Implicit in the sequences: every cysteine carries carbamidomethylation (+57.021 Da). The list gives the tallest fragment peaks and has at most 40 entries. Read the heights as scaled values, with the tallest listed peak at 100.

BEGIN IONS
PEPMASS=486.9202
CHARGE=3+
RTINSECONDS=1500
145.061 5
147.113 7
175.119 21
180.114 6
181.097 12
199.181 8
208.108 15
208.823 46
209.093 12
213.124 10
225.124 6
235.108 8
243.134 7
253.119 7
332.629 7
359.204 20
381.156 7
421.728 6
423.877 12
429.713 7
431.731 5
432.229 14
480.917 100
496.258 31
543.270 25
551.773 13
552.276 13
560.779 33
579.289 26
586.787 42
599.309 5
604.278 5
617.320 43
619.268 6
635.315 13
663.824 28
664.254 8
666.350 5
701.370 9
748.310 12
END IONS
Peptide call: QPLEQQRPSGYR
Estimated probability: 99%
Modified residues: none; Formula: C62H99N21O20; Backbone bonds with an ion: 6 of 11; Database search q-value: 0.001; Protein: Immunoglobulin superfamily member 1 (Igsf1, Q7TQA1)
Peak annotations:
- 145.061: int SG
- 175.119: y1
- 208.108: b2-H2O
- 209.093: b2-NH3
- 225.124: int LE-H2O
- 243.134: int LE
- 431.731: b7-H2O 2+
- 432.229: y7 2+
- 480.917: precursor-H2O 3+
- 496.258: y8 2+
- 551.773: y9-H2O 2+
- 552.276: y9-H2O 2+ 13C
- 560.779: y9 2+
- 579.289: y5
- 617.320: y10 2+

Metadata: The material is from Mus musculus. Sample details: material: cerebrospinal fluid. Peptides were produced with trypsin as the protease. Fragment spectra were generated by HCD and measured on Q Exactive HF.